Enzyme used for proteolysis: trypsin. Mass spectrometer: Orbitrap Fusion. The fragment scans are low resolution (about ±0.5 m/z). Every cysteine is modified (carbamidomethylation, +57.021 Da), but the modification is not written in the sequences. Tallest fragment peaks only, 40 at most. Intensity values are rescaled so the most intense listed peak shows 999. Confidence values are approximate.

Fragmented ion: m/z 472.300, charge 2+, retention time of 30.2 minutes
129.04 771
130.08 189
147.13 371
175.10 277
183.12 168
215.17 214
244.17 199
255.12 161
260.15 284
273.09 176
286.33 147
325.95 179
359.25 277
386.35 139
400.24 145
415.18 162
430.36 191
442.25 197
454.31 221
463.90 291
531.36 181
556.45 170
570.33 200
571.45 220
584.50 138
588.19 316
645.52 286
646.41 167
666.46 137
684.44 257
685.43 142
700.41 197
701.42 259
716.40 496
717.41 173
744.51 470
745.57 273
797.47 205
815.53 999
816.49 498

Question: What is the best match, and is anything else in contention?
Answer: KAVNTGLLK (very high, 99%)

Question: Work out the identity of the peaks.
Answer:
y1-H2O: 129.04
y1: 147.13
b2-NH3: 183.12
y2: 260.15
b6^2: 286.33
y4: 430.36
y5: 531.36
b6: 571.45
y6: 645.52
b7-H2O: 666.46
b7: 684.44
b7+i: 685.43
y7: 744.51
y7+i: 745.57
b8: 797.47
y8: 815.53
y8+i: 816.49

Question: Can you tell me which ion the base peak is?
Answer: m/z 815.53 is labelled y8, which refers to the last 8 residues (AVNTGLLK), charge 1+.